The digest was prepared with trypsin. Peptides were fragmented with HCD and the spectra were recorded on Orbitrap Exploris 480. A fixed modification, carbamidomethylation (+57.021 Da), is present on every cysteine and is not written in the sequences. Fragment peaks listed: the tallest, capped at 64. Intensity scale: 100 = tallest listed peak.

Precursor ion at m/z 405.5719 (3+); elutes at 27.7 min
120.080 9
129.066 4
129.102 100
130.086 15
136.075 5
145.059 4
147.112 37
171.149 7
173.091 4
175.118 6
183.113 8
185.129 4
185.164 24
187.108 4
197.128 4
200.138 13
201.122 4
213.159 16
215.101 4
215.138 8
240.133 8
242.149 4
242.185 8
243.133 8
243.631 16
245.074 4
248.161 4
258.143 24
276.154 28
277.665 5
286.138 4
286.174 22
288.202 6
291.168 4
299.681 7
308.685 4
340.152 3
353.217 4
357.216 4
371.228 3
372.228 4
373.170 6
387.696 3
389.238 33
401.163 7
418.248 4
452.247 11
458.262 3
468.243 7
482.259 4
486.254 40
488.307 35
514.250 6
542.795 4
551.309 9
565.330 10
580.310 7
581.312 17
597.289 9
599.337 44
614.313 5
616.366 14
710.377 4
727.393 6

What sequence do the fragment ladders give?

At charge 3+, a precursor m/z of 405.5719 gives a neutral mass of 1213.694 Da.

y series read C-terminus first; origin at water plus a proton (19.018):
y1 147.112: +128.094 = K
y2 276.154: +129.042 = E
y3 389.238: +113.084 = L/I
y4 488.307: +99.069 = V
y5 616.366: +128.059 = Q
Final y -> MH+: 598.34 = a stretch of undetermined residues

The b series goes from the N-terminus, and its starting value is a proton (1.007):
b2 242.185: +241.178 = a gap consistent with K + L/I
b3 371.228: +129.043 = E
b4 486.254: +115.026 = D
b5 599.337: +113.083 = L/I
b6 727.393: +128.056 = Q

That gives <241.178>EDLQVLEK; these steps do not settle the rest. Mass does not tell L from I, so L stands for either.

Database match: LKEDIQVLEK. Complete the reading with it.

241.178 = LK (calculated 241.179)
Its calculated mass is 1213.692 Da, and the precursor gives 1213.694.

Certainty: very strong, 99%
Peak annotations: 129.102 y1-18, 599.337 b5, 486.254 b4, 147.112 y1, 488.307 y4, 389.238 y3, 276.154 y2, 258.143 y2-18, 185.164 int. VL-28, 243.631 b4^2, 213.159 int. VL, 130.086 y1-17, 616.366 y5, 551.309 y9^2, 243.133 int. LE, 242.185 b2, 215.138 int. LE-28, 299.681 y5-18^2, 468.243 b4-18, 373.170 int. KED, 727.393 b6, 308.685 y5^2, 291.168 b5-18^2, 542.795 y9-17^2, 353.217 b3-18, 245.074 int. ED, 242.149 int. IQ, 458.262 a4, 371.228 b3